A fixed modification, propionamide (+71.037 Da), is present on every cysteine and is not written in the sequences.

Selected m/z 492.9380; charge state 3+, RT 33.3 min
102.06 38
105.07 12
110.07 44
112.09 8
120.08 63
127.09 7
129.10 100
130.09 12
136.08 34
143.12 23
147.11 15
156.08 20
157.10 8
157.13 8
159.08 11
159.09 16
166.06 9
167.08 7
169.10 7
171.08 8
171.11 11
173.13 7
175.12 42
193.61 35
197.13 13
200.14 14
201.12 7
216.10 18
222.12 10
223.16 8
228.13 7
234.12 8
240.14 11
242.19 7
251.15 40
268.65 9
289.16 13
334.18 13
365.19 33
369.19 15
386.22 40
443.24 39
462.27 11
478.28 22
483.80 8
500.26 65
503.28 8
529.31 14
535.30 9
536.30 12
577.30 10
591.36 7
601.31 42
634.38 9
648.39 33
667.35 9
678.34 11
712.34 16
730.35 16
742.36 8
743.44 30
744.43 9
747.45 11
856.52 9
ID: LHNILGVETGGPGGR
Probability: 0.99
Formula: C63H105N21O20; Monoisotopic mass: 1475.7845 Da; Explained intensity: 63%
Peak annotations:
102.06	imm E
110.07	imm H
112.09	imm R-NH3
129.10	int. GV-CO
143.12	int. LG-CO
157.10	int. GV
159.08	int. TG
171.11	int. LG
175.12	y1
193.61	y4 2+
200.14	int. NI-CO
216.10	int. TGG
222.12	y5 2+
223.16	a2
228.13	int. NI
251.15	b2
289.16	y3
365.19	b3
369.19	y4-NH3
386.22	y4
443.24	y5
478.28	b4
500.26	y6
591.36	b5
601.31	y7
648.39	b6
712.34	y8-H2O
730.35	y8
747.45	b7

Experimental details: The origin of the sample is Homo sapiens. Sample conditions: material: primary hepatic stellate cells; treatment: recombinant His-tagged TSG-6; time: 2 h; extract: anti-His tag co-immunoprecipitation. The protein sample was treated with trypsin for digestion. Fragmentation: HCD; instrument: Orbitrap Fusion.